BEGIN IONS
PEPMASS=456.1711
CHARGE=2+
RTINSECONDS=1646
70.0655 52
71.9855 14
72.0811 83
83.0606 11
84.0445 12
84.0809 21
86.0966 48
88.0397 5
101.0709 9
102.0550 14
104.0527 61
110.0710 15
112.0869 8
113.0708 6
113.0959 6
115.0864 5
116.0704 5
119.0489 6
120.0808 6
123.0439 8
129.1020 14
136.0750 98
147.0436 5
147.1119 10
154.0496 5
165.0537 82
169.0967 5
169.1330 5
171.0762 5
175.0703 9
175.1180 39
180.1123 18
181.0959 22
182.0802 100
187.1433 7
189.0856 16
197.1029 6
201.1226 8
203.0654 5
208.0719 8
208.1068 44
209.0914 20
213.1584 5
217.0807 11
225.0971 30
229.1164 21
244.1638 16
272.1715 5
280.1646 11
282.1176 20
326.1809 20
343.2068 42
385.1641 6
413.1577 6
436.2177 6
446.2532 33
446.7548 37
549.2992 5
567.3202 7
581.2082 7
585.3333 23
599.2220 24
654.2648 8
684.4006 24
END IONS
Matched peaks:
y1 182.0802
b2 225.0971
b3 282.1176
b4 413.1577
b6 599.2220
b6-H2O 581.2082
a2 197.1029
a4 385.1641
immonium E-H2O 84.0445
immonium E 102.0550
immonium M 104.0527
immonium H 110.0710
immonium Y 136.0750
Possible peptides:
#1 SHGMEGMY - strong, 95%
Precursor mass error: -4.0 ppm; Bond coverage: 5 of 7; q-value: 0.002; Measured neutral mass: 910.328 Da; Order not fixed by the main ion series: S1-H2, E5-G6

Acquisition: The sample was prepared from Nitrospira moscoviensis. The sample: run type: fraction series; strain: M-1; genome: NZ_CP011801.1; material: cells; medium: NOB mineral salts medium with nitrite; setting: membrane bioreactor, steady state; extract: soluble protein fraction, high pH reversed-phase fractionated; fraction: high pH fraction 2. The peptides come from proteins digested with trypsin. Mass spectrometer used: Q Exactive.